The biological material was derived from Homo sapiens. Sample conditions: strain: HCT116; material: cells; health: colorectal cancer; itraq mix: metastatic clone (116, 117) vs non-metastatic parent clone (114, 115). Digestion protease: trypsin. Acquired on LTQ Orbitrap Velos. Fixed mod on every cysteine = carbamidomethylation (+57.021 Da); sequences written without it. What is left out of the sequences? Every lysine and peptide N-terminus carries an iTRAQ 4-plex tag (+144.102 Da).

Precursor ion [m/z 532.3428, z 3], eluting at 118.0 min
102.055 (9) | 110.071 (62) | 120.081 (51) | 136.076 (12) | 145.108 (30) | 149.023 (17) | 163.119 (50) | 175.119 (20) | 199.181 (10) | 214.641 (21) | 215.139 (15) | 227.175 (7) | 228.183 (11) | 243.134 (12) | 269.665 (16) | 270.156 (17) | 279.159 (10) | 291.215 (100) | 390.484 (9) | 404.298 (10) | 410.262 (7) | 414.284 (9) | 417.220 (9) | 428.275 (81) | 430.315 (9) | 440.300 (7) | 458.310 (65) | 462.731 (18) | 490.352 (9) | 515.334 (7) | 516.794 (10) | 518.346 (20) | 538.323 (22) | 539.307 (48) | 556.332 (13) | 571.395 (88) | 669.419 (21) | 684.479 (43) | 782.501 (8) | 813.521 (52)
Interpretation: VTLILELLQHK
How sure: confident
Modified residues: only the fixed ones; Formula: C69[13C]6H131N17[15N]2O18; Error: +0.3 ppm; Bond coverage: 8 of 10; Source protein: HEAT repeat-containing protein 1 (HEATR1, Q9H583); Precursor neutral mass: 1594.007 Da
Peaks accounted for: 291.215: y1, 428.275: y2, 214.641: y2(2+), 556.332: y3, 669.419: y4, 782.501: y5, 458.310: b3, 571.395: b4, 684.479: b5, 813.521: b6, 410.262: y2-H2O, 538.323: y3-H2O, 539.307: y3-NH3, 270.156: y3-NH3(2+), 440.300: b3-H2O, 430.315: a3, 199.181: internal-LI-CO, 215.139: internal-TL, 227.175: internal-LI, 243.134: internal-LE, 102.055: immonium E, 110.071: immonium H, 145.108: whole tag